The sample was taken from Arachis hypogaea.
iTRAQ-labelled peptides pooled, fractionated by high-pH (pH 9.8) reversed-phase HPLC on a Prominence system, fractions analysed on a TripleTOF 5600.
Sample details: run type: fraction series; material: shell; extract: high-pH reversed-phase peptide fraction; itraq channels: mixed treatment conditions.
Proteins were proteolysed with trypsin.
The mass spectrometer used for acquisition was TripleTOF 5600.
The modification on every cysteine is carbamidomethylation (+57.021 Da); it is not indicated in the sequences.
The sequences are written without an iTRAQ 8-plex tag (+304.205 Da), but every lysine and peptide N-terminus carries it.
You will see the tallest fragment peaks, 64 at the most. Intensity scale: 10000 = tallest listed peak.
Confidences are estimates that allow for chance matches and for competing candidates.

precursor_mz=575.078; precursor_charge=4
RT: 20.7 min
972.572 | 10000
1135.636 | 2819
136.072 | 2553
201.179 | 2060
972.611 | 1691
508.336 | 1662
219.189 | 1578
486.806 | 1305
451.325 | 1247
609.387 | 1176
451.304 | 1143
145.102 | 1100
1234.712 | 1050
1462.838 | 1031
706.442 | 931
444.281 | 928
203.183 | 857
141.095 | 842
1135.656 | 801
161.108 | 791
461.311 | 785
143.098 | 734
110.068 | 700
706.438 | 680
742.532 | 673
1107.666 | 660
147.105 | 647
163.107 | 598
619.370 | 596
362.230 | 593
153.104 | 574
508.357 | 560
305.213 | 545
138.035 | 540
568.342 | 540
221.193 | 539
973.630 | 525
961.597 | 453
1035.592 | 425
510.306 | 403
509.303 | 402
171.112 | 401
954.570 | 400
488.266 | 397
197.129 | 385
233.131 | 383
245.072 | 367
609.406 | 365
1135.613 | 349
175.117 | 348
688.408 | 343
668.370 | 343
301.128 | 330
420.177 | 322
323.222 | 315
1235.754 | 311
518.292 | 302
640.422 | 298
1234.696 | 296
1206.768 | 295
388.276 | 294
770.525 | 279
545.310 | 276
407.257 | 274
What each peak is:
mz,ion
451.325,y(1) +K
508.336,y(2) +G
609.387,y(3) +T
706.442,y(4) +P
461.311,b(1) +R
770.525,b(4) +PVI
972.572,b(6) +SD
1135.636,b(7) +Y
1234.712,b(8) +V
1462.838,b(10) +ID
954.570,b(6)-H2O
305.213,intact tag
Proposed peptide: RPVISDYVIDEPTGK (99%)
Mods: only the fixed ones
Explained intensity: 40%
Cleavages seen: 10 of 14
Order not fixed by the main ion series: P2-I4, S5-D6, I9-D10